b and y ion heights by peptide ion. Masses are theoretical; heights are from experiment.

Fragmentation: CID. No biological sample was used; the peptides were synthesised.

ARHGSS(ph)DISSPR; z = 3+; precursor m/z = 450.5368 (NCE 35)
(396.145 100) = b7 2+
(446.236 76) = y4
(338.632 57) = b6 2+
(559.320 52) = y5
(359.204 35) = y3
(255.133 28) = b5 2+
(791.283 19) = b7
(496.203 18) = b9 2+
(272.172 16) = y2
(280.164 15) = y5 2+
(674.347 15) = y6
(561.732 11) = y10 2+
(421.176 10) = y7 2+
(422.226 10) = b4
(175.119 9) = y1
(365.204 9) = b3
(228.146 8) = b2
(509.258 8) = b5
(539.719 5) = b10 2+
(211.617 4) = b4 2+
(223.622 3) = y4 2+
(676.256 3) = b6
(183.106 2) = b3 2+
(588.246 2) = b11 2+
(337.677 1) = y6 2+

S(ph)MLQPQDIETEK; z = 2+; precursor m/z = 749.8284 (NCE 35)
(959.468 100) = y8
(412.130 26) = b3
(1087.527 23) = y9
(540.189 16) = b4
(544.267 9) = y9 2+
(734.357 7) = y6
(506.246 6) = y4
(600.809 5) = y10 2+
(299.046 3) = b2
(377.203 3) = y3
(619.330 3) = y5
(666.329 2) = y11 2+
(993.411 2) = b8
(480.238 1) = y8 2+
(880.327 1) = b7
(1200.611 1) = y10

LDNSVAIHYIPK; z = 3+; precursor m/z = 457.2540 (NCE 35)
(571.322 100) = y10 2+
(628.835 53) = y11 2+
(229.118 14) = b2
(470.784 10) = y8 2+
(421.250 8) = y7 2+
(514.300 8) = y9 2+
(563.798 5) = b10 2+
(244.166 4) = y2
(329.190 2) = y5 2+
(343.161 2) = b3
(385.732 2) = y6 2+
(520.313 2) = y4
(657.372 2) = y5
(841.493 2) = y7
(357.250 1) = y3
(430.193 1) = b4
(1013.505 1) = b9

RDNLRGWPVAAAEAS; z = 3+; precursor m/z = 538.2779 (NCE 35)
(718.873 100) = b13 2+
(754.392 43) = b14 2+
(655.363 30) = b5
(654.352 27) = b12 2+
(618.309 18) = y7
(583.315 11) = b10 2+
(547.796 9) = b9 2+
(449.736 5) = b7 2+
(519.241 5) = y6
(177.087 2) = y2

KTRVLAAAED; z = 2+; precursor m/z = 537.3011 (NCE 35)
(470.782 100) = b9 2+
(811.515 39) = b8
(740.478 29) = b7
(406.261 25) = b8 2+
(669.441 19) = b6
(485.319 15) = b4
(598.404 14) = b5
(945.500 11) = y9
(370.742 9) = b7 2+
(476.199 9) = y5
(263.087 6) = y2
(405.162 6) = y4
(334.124 5) = y3
(386.251 5) = b3
(473.254 4) = y9 2+
(335.224 3) = b6 2+
(844.452 3) = y8
(940.557 3) = b9
(422.730 2) = y8 2+
(589.283 2) = y6
(688.351 2) = y7
(299.705 1) = b5 2+

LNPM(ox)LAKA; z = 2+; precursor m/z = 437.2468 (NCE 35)
(646.359 100) = y6
(228.134 45) = b2
(323.683 26) = y6 2+
(392.723 26) = b7 2+
(656.344 13) = b6
(218.150 6) = y2
(402.271 6) = y4
(380.705 5) = y7 2+
(585.307 3) = b5
(289.187 2) = y3
(325.187 2) = b3
(784.439 2) = b7

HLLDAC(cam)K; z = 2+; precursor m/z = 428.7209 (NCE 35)
(606.292 100) = y5
(719.376 63) = y6
(251.150 58) = b2
(378.181 58) = y3
(479.261 54) = b4
(710.329 24) = b6
(493.208 16) = y4
(147.113 9) = y1
(550.298 7) = b5
(307.143 6) = y2
(355.668 6) = b6 2+
(364.234 5) = b3
(275.653 2) = b5 2+

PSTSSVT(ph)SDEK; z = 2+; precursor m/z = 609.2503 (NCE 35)
(560.724 100) = y10 2+
(276.155 8) = y2
(478.214 7) = y4
(942.345 6) = b9
(845.329 5) = y7
(1033.409 5) = y9
(659.228 4) = y5
(559.272 3) = b6
(932.361 3) = y8
(373.172 2) = b4
(460.204 2) = b5
(758.297 2) = y6
(1120.441 2) = y10
(185.092 1) = b2
(286.140 1) = b3
(391.182 1) = y3

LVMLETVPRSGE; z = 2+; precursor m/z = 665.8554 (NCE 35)
(545.268 100) = y5
(786.443 28) = b7
(745.384 25) = y7
(609.313 20) = y11 2+
(874.427 18) = y8
(644.336 16) = y6
(586.327 13) = b5
(559.779 9) = y10 2+
(687.375 9) = b6
(987.511 9) = y9
(1118.551 9) = y10
(344.200 5) = b3
(457.284 5) = b4
(563.818 5) = b10 2+
(592.329 5) = b11 2+
(448.215 4) = y4
(883.496 4) = b8
(213.160 3) = b2
(1039.597 3) = b9
(494.259 2) = y9 2+
(520.302 2) = b9 2+
(1183.650 2) = b11
(292.114 1) = y3

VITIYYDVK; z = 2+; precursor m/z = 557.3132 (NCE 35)
(901.467 100) = y7
(687.335 24) = y5
(213.160 20) = b2
(800.419 13) = y6
(314.207 7) = b3
(451.237 7) = y7 2+
(524.271 7) = y4
(246.181 5) = y2
(427.292 4) = b4
(868.445 4) = b7
(590.355 3) = b5
(361.208 2) = y3
(753.418 1) = b6
(967.513 1) = b8
(1014.551 1) = y8

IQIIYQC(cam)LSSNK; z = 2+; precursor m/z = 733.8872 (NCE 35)
(999.456 100) = y8
(1225.625 94) = y10
(1112.541 84) = y9
(355.234 54) = b3
(435.220 43) = y4
(242.150 38) = b2
(708.334 38) = y6
(836.393 37) = y7
(1032.555 34) = b8
(468.318 28) = b4
(348.188 26) = y3
(1119.587 22) = b9
(759.440 16) = b6
(677.345 15) = y11 2+
(631.381 14) = b5
(548.304 11) = y5
(613.316 8) = y10 2+
(261.156 7) = y2
(919.471 7) = b7
(418.700 5) = y7 2+
(1320.662 5) = b11
(556.774 4) = y9 2+
(1206.619 4) = b10
(500.232 3) = y8 2+
(354.671 1) = y6 2+

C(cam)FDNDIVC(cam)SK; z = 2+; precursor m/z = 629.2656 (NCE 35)
(950.425 100) = y8
(394.175 75) = y3
(493.244 75) = y4
(606.328 34) = y5
(835.398 29) = y7
(721.355 22) = y6
(308.106 20) = b2
(864.356 18) = b7
(423.133 17) = b3
(765.287 16) = b6
(652.203 15) = b5
(234.145 9) = y2
(537.176 9) = b4
(1024.386 6) = b8
(1097.493 5) = y9
(1111.418 4) = b9
(475.716 2) = y8 2+
(549.250 2) = y9 2+